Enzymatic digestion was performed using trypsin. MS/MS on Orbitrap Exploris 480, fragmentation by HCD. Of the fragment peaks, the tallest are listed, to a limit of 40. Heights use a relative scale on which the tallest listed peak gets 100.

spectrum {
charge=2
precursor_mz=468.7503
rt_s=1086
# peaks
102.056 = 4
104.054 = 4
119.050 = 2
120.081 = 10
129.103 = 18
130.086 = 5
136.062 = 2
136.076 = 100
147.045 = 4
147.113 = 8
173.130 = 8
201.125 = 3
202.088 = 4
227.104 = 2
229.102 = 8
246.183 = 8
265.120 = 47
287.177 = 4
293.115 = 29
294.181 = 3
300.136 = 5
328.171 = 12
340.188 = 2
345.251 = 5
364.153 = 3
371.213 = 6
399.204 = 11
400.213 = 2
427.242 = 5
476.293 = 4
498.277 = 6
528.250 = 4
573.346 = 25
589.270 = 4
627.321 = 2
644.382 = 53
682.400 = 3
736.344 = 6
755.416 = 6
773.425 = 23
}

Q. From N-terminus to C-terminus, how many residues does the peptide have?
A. 8 amino acid residues.

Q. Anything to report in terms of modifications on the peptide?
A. No, none to report.

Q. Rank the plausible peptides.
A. YEAPMVVK, very high

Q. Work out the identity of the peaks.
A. 102.056 is imm E | 104.054 is imm M | 129.103 is y1-H2O | 130.086 is y1-NH3 | 136.076 is imm Y | 147.113 is y1 | 229.102 is internal-PM | 246.183 is y2 | 265.120 is a2 | 287.177 is y5^2+ | 293.115 is b2 | 328.171 is internal-PMV | 345.251 is y3 | 364.153 is b3 | 427.242 is internal-PMVV | 476.293 is y4 | 573.346 is y5 | 644.382 is y6 | 755.416 is y7-H2O | 773.425 is y7